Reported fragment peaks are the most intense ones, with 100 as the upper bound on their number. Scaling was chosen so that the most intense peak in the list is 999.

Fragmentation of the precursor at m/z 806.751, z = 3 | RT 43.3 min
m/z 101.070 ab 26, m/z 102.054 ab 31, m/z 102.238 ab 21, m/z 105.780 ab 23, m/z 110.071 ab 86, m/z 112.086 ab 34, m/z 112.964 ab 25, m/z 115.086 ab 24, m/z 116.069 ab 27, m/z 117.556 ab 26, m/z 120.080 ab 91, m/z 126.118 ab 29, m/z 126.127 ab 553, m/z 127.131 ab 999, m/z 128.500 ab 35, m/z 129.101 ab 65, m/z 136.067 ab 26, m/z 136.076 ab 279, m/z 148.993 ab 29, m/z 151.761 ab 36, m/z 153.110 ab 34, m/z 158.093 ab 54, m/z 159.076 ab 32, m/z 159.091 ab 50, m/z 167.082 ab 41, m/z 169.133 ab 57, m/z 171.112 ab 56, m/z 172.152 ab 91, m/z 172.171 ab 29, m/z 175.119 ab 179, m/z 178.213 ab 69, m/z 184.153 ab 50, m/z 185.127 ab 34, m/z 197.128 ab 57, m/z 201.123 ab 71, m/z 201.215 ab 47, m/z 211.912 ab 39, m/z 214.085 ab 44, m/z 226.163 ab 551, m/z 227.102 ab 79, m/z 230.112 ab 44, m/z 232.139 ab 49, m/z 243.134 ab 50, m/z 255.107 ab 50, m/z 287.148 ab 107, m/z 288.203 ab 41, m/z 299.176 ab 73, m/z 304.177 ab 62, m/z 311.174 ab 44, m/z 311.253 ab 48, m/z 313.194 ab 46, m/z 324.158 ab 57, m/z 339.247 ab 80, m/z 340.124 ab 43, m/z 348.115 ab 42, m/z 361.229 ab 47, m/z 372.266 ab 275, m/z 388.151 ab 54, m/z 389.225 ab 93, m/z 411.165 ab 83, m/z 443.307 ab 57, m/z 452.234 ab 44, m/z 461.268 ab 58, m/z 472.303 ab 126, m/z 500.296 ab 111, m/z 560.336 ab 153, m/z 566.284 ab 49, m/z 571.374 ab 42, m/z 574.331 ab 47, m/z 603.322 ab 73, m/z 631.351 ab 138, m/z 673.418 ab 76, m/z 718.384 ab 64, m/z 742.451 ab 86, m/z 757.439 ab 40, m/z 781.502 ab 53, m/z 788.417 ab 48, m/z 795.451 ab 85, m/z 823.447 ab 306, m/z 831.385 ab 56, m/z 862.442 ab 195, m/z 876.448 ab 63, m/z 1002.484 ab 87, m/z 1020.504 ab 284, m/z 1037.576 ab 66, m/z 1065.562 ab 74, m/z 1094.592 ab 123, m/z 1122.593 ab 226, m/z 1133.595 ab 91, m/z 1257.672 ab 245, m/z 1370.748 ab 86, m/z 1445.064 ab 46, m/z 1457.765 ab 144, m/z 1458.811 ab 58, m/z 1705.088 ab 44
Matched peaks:
y1 +R 175.119
y2 +G 232.139
y6 574.331
y7 +G 631.351
y8 +S 718.384
y10 +GS 862.442
y12 +GT 1020.504
y13 +L 1133.595
b2 +FR 304.177
b4 +PV 500.296
b5++ +P 299.176
b7 +PE 823.447
b9 +LE 1065.562
b10 +G 1122.593
y1-NH3 158.093
y12-H2O 1002.484
b2-NH3 287.148
a4 472.303
a7 795.451
a9 1037.576
a10 1094.592
SAA internal 230.112
PPE internal 324.158
PPELE internal 566.284
E immonium 102.054
R-NH3 immonium 112.086
F immonium 120.080
Y immonium 136.076
ID: FRPVPPELEGYLGTGSSGSAAIGR, probability 0.99
Modifications: none
Elemental formula: C107H168N30O34
Matched intensity: 35%
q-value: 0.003
Taxon: Actinosynnema pretiosum
Residues whose order the peaks leave open: F1-R2, P3-V4, P6-E7, L8-E9, G13-T14, G15-S16, S19-I22

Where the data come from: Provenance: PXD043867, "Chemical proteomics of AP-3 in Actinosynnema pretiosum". The sample material stems from Actinosynnema pretiosum. Sample details: strain: ATCC 31280; material: mycelium cell lysate; genotype: wild type; extract: photoaffinity probe pull-down, streptavidin enrichment; tmt mix: dead-YNE control probe (126) and QG-YNE AP-3 probe (127). Protein digestion was performed with trypsin. Instrument and fragmentation method: Orbitrap Fusion Lumos, HCD.